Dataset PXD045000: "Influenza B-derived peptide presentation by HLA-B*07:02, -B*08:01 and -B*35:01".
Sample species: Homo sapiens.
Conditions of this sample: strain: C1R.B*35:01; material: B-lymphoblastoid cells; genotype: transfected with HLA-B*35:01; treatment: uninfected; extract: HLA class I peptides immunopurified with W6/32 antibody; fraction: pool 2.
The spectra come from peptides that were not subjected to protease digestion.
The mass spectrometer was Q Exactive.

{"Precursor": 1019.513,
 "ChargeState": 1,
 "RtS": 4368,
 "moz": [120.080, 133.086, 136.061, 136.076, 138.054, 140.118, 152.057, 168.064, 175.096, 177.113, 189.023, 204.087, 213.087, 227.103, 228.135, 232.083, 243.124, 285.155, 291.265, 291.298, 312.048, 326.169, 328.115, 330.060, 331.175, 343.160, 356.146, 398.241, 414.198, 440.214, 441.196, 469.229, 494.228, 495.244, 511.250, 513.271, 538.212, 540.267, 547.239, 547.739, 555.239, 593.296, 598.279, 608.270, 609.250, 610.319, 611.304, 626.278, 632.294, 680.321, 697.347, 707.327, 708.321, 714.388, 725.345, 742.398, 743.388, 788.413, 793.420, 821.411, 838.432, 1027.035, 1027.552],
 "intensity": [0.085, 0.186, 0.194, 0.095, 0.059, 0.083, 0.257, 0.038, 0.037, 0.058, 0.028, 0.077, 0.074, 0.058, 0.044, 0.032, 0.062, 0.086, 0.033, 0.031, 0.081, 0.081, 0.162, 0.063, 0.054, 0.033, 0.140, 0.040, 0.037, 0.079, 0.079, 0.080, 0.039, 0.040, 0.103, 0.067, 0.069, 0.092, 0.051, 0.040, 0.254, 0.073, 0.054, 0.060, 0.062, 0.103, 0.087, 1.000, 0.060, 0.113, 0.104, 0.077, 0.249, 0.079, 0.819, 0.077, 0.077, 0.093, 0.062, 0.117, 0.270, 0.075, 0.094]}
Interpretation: DPDLNAVLY (very high)
Mods: none
Chemical formula: C46H70N10O16
Matched intensity: 58%
Bonds covered: 7 of 8
Observed mass: 1018.506 Da
Order not fixed by the main ion series: D1-P2
Labelled peaks: imm(Y) 136.076 | b2 213.087 | internal LN 228.135 | internal NAV 285.155 | internal PDL 326.169 | b3 328.115 | internal DLN 343.160 | internal LNAV 398.241 | internal DLNA 414.198 | internal PDLN 440.214 | b4 441.196 | internal PDLNA 511.250 | b5-NH3 538.212 | b5 555.239 | a6 598.279 | b6-H2O 608.270 | b6-NH3 609.250 | internal PDLNAV 610.319 | b6 626.278 | a7 697.347 | b7-H2O 707.327 | b7-NH3 708.321 | b7 725.345 | b8-NH3 821.411 | b8 838.432